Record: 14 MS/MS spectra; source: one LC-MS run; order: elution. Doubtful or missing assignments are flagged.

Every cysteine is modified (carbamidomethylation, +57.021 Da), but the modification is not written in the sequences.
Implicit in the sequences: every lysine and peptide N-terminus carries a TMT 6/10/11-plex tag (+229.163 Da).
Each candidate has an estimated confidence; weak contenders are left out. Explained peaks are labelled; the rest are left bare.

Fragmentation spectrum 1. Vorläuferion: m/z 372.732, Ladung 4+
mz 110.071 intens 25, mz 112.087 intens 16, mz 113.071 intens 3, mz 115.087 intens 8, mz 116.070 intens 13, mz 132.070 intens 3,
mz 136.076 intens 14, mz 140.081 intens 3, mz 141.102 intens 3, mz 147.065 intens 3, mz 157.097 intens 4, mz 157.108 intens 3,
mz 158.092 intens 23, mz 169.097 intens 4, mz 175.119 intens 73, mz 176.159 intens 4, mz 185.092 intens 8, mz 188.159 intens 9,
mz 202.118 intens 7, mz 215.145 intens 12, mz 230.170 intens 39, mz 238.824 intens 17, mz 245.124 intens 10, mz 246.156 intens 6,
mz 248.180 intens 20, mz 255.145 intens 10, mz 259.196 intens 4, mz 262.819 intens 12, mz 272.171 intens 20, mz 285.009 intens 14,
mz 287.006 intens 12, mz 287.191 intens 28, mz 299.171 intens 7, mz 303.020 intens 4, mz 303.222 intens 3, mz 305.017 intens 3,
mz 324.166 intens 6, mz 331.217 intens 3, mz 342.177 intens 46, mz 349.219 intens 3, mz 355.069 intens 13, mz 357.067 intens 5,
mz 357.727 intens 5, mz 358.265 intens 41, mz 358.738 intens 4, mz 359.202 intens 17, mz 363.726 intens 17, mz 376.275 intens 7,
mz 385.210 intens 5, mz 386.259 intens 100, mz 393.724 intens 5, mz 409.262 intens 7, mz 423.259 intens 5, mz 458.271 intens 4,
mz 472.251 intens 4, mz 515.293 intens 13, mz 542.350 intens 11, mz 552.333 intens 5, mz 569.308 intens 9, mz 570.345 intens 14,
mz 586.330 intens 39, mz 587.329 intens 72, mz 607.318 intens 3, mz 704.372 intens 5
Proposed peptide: none found

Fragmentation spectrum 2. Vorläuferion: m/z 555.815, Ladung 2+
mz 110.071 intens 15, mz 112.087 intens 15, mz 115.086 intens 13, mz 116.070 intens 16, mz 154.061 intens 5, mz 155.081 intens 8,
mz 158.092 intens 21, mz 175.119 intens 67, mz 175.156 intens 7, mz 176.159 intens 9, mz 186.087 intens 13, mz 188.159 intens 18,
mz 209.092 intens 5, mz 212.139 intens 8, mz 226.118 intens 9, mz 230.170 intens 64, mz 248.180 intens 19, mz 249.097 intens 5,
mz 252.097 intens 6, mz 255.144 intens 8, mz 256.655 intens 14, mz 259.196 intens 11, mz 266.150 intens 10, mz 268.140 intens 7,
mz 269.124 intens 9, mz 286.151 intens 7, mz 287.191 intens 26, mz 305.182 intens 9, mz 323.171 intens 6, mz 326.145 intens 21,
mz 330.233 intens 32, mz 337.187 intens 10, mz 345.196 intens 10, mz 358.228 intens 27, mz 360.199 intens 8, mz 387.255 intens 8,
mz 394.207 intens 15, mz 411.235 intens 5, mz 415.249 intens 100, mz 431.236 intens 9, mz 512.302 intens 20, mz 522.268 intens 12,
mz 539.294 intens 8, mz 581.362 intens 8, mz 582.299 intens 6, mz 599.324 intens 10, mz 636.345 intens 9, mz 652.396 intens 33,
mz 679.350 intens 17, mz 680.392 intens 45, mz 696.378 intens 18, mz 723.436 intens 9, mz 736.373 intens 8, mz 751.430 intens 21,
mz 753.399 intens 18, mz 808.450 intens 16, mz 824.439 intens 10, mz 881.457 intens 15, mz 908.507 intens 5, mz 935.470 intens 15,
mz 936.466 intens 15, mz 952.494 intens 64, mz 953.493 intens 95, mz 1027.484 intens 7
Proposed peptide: no peptide assigned

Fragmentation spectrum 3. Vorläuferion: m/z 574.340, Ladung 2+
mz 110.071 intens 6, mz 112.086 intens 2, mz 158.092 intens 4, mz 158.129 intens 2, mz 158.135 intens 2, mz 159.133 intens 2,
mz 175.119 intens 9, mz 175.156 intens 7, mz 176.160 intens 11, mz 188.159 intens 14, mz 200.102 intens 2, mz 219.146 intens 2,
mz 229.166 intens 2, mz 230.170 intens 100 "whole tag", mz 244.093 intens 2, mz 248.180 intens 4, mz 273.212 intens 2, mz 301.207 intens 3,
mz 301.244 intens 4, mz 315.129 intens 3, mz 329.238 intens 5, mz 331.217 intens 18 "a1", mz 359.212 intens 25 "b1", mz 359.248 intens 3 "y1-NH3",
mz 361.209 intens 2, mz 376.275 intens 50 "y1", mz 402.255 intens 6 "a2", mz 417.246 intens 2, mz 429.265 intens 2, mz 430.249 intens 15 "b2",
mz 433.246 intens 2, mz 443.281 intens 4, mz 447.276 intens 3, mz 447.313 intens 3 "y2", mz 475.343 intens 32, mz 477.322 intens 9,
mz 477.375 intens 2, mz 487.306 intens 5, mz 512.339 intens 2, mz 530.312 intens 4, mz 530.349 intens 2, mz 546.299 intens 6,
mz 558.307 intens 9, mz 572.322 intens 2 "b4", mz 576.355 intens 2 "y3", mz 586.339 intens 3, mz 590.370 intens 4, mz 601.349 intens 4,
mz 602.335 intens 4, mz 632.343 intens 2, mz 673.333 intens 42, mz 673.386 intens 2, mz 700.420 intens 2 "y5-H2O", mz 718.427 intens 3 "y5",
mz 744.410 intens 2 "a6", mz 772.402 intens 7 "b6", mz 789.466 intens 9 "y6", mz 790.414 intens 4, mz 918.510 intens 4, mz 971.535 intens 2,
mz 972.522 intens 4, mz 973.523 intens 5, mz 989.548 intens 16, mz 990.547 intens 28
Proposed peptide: EAAAEAK (weak)

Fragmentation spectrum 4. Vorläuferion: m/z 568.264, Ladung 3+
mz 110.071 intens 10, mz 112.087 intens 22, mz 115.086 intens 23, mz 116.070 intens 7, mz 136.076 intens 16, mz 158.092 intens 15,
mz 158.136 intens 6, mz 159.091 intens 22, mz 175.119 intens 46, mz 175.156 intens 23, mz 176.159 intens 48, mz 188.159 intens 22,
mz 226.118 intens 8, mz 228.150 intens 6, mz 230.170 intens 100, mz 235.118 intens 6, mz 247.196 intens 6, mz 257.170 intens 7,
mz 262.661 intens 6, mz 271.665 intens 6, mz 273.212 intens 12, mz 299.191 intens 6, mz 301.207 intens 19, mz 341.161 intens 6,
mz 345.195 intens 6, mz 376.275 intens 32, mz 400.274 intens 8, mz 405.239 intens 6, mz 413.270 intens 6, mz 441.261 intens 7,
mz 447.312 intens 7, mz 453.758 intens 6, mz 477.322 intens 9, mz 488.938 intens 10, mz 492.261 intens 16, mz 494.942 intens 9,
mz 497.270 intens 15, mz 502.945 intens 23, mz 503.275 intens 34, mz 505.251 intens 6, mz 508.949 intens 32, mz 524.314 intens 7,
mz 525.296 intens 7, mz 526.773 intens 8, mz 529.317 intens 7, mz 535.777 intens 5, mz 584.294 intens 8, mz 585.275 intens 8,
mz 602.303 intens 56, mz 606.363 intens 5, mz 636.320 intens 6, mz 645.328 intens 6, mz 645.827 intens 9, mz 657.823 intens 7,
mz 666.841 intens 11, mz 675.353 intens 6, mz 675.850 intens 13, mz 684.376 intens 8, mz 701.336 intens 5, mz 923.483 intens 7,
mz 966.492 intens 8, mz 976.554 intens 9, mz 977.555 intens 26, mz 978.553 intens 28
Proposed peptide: no reliable match

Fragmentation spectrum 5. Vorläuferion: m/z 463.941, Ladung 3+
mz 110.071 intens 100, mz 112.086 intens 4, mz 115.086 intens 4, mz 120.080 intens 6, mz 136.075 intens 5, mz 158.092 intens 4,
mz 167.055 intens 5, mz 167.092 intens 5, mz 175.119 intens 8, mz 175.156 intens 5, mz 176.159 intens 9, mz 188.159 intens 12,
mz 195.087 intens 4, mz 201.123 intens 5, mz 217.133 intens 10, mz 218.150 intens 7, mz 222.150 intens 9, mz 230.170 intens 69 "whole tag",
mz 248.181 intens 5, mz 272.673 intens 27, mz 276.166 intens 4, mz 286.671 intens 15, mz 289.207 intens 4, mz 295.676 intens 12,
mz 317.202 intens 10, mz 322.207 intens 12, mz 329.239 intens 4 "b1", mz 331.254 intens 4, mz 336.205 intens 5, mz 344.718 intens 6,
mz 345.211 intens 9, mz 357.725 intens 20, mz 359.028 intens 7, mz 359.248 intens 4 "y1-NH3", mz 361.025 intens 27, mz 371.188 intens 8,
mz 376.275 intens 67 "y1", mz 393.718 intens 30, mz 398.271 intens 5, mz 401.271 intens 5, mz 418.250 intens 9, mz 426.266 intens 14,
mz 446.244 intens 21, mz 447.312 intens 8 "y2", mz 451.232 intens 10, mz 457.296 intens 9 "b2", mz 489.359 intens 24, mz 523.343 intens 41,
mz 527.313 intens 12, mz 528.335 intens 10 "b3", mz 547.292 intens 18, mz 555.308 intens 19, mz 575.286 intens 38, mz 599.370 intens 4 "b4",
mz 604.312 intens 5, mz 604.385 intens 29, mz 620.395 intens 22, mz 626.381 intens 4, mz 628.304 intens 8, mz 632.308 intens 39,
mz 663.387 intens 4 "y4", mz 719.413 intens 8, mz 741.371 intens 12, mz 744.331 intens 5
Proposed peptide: VQAAQSEAK (strong)
Explained intensity: 19%
Residues the ladder does not order: S6-E7

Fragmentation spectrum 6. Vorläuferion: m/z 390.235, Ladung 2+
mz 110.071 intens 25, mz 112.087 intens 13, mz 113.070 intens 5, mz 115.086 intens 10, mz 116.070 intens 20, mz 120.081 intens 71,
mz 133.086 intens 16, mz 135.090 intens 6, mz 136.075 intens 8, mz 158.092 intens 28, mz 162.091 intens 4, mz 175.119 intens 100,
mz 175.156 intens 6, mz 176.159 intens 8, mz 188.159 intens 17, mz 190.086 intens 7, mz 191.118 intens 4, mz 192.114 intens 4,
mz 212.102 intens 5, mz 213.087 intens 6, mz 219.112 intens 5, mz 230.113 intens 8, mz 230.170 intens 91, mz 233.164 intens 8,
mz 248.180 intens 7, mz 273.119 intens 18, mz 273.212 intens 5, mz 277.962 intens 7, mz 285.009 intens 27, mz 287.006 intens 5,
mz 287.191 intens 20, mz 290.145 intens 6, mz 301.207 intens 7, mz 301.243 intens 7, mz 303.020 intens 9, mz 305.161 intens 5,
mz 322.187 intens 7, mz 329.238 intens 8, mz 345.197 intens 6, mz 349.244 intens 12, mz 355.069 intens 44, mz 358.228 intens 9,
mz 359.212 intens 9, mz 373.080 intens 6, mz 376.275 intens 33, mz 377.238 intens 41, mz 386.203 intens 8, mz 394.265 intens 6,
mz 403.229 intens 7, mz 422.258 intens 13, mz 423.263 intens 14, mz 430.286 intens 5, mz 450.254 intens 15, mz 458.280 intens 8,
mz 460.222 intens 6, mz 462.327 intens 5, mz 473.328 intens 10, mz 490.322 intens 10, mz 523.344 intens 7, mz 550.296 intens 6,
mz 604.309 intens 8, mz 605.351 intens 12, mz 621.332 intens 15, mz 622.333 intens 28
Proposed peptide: unassigned

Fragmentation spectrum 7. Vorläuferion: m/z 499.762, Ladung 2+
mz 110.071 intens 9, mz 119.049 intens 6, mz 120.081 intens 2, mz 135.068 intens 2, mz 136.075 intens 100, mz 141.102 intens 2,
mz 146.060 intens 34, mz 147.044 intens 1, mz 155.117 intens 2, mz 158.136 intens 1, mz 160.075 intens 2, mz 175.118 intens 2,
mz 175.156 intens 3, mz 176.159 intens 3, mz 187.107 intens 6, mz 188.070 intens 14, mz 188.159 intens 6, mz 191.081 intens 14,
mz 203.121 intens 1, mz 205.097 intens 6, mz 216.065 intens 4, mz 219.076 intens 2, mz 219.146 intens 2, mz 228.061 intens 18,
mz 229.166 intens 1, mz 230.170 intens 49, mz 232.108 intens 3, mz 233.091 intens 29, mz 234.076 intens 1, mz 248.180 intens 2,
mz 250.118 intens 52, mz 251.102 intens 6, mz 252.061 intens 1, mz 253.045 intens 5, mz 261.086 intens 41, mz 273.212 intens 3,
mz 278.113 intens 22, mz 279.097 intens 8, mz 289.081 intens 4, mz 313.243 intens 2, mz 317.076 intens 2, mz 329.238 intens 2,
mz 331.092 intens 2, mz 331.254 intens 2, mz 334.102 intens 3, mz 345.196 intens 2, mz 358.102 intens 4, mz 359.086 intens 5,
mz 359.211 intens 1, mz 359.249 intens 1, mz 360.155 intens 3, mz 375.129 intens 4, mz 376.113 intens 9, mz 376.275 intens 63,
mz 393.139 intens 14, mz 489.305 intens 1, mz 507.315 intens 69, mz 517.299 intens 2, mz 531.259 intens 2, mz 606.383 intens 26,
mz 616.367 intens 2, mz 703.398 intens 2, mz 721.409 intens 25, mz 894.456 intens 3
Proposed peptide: no confident match

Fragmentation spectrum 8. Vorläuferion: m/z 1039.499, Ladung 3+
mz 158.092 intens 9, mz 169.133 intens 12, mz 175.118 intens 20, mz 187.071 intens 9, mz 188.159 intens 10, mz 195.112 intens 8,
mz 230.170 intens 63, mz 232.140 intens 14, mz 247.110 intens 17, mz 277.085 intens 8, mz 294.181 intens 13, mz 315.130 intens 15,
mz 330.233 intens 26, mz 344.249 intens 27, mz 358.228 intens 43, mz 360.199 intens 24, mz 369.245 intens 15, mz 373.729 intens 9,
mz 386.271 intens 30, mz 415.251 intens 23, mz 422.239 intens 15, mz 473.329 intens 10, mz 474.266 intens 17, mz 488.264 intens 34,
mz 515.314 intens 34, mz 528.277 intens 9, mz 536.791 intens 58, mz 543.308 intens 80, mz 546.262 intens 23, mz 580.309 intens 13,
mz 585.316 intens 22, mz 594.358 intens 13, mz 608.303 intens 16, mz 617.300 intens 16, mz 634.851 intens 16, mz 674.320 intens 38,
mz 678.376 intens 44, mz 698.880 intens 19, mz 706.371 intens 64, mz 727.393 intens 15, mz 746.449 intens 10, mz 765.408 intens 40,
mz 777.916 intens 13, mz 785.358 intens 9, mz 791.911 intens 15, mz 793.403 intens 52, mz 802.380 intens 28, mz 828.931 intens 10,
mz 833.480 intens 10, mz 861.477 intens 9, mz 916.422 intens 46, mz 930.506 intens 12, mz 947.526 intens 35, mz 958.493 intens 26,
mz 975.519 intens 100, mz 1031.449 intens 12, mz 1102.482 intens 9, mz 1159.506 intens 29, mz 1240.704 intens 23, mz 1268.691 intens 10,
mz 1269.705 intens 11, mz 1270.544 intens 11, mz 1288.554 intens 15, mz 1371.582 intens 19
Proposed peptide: none found

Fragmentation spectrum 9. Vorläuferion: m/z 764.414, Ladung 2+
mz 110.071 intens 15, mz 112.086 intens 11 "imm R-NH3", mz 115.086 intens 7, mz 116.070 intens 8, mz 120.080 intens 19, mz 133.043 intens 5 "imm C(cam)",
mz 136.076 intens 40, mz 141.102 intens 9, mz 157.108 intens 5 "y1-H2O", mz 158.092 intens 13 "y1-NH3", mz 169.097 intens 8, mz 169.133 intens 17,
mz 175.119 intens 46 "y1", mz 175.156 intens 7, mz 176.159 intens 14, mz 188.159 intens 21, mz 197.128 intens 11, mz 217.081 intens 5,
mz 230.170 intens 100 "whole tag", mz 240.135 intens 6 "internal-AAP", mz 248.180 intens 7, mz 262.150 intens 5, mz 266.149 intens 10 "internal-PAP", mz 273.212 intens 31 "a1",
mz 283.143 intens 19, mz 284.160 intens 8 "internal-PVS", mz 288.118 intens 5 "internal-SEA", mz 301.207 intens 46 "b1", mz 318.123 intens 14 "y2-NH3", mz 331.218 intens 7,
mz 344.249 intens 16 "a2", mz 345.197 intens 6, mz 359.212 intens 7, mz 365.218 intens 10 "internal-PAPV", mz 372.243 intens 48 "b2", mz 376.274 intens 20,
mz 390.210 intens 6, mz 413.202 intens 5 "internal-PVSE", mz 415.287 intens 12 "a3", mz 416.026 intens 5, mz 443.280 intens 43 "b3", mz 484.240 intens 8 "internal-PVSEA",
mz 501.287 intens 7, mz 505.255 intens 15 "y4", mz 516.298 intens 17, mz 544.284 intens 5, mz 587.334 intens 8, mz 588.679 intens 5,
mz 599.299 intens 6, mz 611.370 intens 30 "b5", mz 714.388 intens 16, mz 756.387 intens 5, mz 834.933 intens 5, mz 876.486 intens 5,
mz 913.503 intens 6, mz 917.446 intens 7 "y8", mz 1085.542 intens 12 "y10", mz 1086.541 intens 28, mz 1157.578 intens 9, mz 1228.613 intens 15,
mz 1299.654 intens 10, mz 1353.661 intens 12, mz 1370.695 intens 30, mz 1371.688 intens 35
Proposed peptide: AAAPAPVSEAVCR (weak)

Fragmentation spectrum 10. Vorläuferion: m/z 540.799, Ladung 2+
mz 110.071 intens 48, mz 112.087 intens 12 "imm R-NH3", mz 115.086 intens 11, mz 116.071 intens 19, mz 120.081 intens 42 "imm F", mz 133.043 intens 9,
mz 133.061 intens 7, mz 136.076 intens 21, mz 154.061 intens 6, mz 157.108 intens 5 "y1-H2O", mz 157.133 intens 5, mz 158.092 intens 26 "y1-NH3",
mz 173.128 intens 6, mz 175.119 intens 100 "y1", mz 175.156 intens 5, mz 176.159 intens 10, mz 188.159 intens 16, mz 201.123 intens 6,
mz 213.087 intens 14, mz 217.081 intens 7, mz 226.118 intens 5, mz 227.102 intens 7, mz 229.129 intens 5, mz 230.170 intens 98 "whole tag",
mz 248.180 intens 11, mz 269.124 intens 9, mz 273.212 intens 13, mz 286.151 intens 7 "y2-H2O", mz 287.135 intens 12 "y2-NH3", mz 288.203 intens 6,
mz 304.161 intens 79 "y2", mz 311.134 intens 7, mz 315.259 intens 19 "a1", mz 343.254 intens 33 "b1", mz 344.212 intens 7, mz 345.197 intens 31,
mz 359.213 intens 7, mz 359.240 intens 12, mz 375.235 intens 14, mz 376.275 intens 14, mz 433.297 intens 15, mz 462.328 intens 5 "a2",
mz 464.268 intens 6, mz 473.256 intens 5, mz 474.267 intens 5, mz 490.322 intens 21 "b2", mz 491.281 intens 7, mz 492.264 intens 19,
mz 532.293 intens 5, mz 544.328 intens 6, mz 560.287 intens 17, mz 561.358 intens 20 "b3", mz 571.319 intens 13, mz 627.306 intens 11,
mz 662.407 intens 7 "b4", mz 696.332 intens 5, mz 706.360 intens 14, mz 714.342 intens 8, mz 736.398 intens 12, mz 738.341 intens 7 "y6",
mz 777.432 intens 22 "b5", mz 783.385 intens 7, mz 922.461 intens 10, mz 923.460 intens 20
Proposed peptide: LFATDER (strong)
Explained intensity: 49%
Residues the ladder does not order: none

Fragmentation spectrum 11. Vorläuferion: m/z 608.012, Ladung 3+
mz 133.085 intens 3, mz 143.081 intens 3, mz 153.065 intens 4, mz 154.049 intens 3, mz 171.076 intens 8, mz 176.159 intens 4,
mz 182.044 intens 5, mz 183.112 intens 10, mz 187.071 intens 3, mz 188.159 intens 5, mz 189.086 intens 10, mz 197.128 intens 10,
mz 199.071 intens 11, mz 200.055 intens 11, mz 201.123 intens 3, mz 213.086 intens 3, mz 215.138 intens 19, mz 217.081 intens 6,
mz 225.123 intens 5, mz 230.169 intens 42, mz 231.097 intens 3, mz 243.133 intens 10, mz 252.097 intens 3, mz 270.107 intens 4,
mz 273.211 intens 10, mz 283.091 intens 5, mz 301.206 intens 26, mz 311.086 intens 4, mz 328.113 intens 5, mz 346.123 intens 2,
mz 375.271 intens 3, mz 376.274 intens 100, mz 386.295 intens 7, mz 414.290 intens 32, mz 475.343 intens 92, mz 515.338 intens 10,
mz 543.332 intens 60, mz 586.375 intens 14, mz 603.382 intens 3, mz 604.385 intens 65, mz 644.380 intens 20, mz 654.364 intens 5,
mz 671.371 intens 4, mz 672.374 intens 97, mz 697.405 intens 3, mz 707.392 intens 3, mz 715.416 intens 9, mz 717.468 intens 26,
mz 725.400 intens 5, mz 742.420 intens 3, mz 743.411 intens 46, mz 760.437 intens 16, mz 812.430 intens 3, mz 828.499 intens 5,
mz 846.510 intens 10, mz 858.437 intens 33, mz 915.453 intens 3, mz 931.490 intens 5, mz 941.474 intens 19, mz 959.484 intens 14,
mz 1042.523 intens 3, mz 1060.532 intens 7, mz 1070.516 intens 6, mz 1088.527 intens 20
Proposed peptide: no confident match

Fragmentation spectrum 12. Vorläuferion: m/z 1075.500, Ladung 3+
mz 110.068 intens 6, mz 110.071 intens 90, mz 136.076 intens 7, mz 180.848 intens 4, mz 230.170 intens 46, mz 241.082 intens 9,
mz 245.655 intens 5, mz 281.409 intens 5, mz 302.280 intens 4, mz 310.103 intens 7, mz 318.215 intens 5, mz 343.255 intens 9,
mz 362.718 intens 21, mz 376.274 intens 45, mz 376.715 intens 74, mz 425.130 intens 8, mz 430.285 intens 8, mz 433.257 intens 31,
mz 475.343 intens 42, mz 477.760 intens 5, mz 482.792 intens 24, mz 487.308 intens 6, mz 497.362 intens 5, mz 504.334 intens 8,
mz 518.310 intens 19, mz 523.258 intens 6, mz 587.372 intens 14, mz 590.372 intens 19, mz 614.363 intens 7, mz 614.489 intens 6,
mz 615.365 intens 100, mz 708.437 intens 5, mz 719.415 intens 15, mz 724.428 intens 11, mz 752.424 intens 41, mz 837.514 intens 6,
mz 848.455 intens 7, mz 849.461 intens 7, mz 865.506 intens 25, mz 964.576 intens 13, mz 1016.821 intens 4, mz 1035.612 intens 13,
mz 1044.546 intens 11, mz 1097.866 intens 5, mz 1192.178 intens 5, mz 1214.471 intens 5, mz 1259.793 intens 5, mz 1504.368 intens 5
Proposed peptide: unknown

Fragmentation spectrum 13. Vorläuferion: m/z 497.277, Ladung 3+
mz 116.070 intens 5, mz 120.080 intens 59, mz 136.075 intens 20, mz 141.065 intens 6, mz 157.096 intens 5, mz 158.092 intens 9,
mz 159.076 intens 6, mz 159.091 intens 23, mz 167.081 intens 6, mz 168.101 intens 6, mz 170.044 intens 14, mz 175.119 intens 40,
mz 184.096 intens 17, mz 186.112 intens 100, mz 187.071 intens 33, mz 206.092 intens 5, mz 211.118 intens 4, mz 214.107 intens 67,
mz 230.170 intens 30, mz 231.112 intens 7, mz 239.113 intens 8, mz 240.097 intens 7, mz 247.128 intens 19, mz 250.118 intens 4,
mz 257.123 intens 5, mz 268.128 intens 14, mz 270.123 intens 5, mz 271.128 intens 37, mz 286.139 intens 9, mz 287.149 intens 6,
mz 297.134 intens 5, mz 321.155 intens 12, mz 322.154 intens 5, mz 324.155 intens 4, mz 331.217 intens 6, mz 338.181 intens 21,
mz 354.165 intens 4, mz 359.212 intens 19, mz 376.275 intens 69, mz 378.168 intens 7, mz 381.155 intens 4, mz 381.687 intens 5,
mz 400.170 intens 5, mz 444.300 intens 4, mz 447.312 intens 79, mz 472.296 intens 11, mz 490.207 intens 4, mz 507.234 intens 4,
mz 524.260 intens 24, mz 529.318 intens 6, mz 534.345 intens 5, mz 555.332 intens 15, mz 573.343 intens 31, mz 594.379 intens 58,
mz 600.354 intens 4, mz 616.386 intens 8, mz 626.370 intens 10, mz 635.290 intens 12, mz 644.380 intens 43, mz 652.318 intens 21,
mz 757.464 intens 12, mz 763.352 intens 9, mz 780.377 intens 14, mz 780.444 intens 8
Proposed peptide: none found

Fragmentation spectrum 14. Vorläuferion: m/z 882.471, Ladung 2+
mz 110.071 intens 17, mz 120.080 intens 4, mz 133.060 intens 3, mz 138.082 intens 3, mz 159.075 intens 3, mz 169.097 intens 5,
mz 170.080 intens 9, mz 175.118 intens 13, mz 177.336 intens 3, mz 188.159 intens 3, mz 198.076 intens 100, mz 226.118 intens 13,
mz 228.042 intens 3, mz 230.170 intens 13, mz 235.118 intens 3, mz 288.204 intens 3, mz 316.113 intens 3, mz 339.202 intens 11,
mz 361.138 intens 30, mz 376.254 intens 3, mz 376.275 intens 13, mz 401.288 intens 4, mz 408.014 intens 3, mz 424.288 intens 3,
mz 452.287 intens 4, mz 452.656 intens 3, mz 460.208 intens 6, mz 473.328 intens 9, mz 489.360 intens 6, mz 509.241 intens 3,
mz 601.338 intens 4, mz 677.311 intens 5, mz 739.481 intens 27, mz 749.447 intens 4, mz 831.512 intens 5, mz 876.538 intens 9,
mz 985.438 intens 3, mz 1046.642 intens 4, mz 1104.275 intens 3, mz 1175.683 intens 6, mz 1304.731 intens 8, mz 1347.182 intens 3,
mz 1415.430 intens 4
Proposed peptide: unknown

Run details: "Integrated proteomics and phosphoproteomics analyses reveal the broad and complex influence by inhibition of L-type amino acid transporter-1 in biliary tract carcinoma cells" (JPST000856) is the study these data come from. The origin of the sample is Homo sapiens. Experimental condition: strain: KKU-213; material: biliary tract cancer cells; extract: whole proteome. enzyme=trypsin. Analysis was carried out on Q Exactive.